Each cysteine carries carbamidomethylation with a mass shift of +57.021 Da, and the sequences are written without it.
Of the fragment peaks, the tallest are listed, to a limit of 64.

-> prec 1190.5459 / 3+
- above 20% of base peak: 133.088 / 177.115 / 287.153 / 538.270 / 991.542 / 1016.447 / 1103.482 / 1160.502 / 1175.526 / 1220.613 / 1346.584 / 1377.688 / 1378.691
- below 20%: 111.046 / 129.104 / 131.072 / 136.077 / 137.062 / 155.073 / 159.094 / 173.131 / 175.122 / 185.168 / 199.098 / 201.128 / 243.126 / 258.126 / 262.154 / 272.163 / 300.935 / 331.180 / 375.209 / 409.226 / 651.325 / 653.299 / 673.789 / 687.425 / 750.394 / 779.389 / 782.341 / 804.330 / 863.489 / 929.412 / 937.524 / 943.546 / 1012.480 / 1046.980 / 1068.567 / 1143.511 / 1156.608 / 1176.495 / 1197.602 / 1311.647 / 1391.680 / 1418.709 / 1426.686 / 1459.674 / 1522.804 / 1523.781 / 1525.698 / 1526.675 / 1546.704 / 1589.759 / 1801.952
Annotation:
175.122  y1
262.154  y2
409.226  y3
538.270  y4
653.299  y5
782.341  y6
929.412  y7
1016.447  y8
1103.482  y9
1160.502  y10
1346.584  y11
673.789  y11++
1459.674  y12
1546.704  y13
1175.526  y22++
750.394  b6
863.489  b7
991.542  b8
1220.613  b11
1418.709  b13
1012.480  b20++
1143.511  y22-CH4SO++
1046.980  b21-H2O++
185.168  a2
173.131  internal-SI-CO
201.128  internal-SI
159.094  immonium W
Assignment: VIKDFM[+15.9949]LQGGDPTGTGM[+15.9949]GGESIWGSSFEDEFSR (99%)
Modified residues: oxidation on M6 and oxidation on M17
Formula: C154H229N39O55S2
Calculated monoisotopic mass: 3568.5763 Da
Explained intensity: 51%
Bonds covered: 18 of 32
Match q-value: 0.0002
Precursor neutral mass: 3568.616 Da
Stretches of unproven order: V1-M6, G9-D11, P12-T13, G14-E20

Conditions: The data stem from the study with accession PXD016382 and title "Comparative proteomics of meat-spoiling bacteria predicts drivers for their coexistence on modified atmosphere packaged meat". Experimental condition: material: bacterial cells; medium: meat simulation medium; time: exponential growth phase. Proteins were cut into peptides with trypsin. Setup: Q Exactive HF-X, HCD.